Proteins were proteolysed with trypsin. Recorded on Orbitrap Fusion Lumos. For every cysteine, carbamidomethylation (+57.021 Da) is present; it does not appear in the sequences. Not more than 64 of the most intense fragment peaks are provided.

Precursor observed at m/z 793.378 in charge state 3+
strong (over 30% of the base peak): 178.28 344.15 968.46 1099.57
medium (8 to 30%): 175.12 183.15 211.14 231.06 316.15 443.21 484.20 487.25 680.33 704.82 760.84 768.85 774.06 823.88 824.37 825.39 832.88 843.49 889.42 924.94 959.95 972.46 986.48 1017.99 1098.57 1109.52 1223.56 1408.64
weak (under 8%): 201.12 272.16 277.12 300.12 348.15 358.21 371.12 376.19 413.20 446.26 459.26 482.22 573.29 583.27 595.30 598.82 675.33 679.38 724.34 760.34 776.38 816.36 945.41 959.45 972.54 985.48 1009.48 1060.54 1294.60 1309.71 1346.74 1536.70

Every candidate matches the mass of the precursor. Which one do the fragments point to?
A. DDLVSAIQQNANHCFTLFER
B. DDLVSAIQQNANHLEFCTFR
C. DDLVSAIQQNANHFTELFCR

(C)
The b and y ions that match come to 17 for A, 18 for B and 22 for C.

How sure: confident
Fragment matches: y1 175.12 | y3 482.22 | y4 595.30 | y5 724.34 | y6 825.39 | y6++ 413.20 | y7 972.46 | y8 1109.52 | y9 1223.56 | y10 1294.60 | y11 1408.64 | y11++ 704.82 | y12 1536.70 | y12++ 768.85 | y13++ 832.88 | y14++ 889.42 | y15++ 924.94 | y16++ 968.46 | y17++ 1017.99 | b2 231.06 | b3 344.15 | b4 443.21 | y12-NH3++ 760.34 | y13-H2O++ 823.88 | y13-NH3++ 824.37 | y16-H2O++ 959.45 | y16-NH3++ 959.95 | y17-NH3++ 1009.48 | b6-H2O 583.27 | a3 316.15 | int. SAI 272.16 | y12-NH3++ iso1 760.84